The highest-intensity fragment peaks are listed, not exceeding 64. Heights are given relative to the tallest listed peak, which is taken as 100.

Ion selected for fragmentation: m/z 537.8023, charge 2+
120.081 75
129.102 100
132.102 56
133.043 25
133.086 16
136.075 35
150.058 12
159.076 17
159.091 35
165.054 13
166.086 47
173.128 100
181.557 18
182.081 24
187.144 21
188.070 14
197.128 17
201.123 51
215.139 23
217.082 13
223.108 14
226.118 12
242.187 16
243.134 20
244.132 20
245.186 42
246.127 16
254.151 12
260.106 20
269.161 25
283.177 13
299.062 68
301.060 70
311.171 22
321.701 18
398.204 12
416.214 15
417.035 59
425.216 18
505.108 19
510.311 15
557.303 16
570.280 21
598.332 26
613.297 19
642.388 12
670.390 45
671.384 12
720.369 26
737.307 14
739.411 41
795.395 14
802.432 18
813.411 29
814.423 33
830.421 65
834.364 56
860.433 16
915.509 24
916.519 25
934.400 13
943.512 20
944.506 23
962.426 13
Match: SALREIC[Carbamidomethyl]LL
Estimated confidence: firm
PTMs: carbamidomethylation on C7; Theoretical neutral mass: 1073.5903 Da; Precursor mass error: -0.2 ppm; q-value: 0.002; Protein: Cyclin-dependent kinase 5 (CDK5, Q00535); Order taken from the database: S1-A2, L3-E5
Interpreted peaks: b7 (830.421), y1 (132.102), b6 (670.390), y2 (245.186), imm C(cam) (133.043), y7 (916.519), a8 (915.509), b8 (943.512), b2 (159.076), b5 (557.303), b3-H2O (254.151)

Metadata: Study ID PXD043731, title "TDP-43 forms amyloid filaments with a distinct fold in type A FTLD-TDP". In terms of species, the sample is from Homo sapiens. Digestion was done with chymotrypsin. Peptides were fragmented with HCD and the spectra were recorded on Orbitrap Eclipse.